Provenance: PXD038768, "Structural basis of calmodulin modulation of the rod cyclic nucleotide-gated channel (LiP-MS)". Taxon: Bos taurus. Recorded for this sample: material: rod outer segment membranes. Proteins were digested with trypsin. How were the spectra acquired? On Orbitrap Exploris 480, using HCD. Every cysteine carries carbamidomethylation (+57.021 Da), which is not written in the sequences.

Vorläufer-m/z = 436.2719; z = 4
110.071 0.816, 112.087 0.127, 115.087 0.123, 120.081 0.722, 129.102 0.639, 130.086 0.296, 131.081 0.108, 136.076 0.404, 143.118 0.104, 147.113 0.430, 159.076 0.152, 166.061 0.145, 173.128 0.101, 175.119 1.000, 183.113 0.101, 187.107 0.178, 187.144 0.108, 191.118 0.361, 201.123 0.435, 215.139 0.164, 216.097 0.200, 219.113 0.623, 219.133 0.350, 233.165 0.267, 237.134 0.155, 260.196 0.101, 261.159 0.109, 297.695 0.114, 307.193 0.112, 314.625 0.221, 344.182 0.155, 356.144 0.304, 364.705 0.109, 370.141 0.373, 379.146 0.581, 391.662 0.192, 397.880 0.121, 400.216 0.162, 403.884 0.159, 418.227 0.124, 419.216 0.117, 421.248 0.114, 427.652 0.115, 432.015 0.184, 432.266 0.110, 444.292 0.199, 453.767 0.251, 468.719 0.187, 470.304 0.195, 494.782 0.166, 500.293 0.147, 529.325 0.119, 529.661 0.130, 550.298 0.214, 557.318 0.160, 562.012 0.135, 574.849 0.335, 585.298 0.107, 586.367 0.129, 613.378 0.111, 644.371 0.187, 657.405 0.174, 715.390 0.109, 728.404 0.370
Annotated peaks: 175.119 is y1 +R, 470.304 is y4 +PVV, 574.849 is y11++, 529.325 is y15+++, 297.695 is b5++, 453.767 is b9++, 432.015 is precursor-NH3++++, 112.087 is imm R-NH3, 432.266 is precursor-NH3++++ isotope, 529.661 is y15+++ isotope
Likeliest peptide: RIAPRPASGPLRPVVR
Assignment confidence: very likely, 90%
PTMs: none
Elemental formula: C77H136N28O18
Calculated mass: 1741.0587 Da
Share of listed intensity explained: 17%
Backbone bonds with an ion: 5 of 15
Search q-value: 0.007
Protein match: Large ribosomal subunit protein eL13 (RPL13, Q56JZ1)
Residues: 45-60
Species: Bos taurus
Precursor neutral mass: 1741.058 Da
Residues the ladder does not order: I2-R5, P6-G9, P10-R12, P13-V15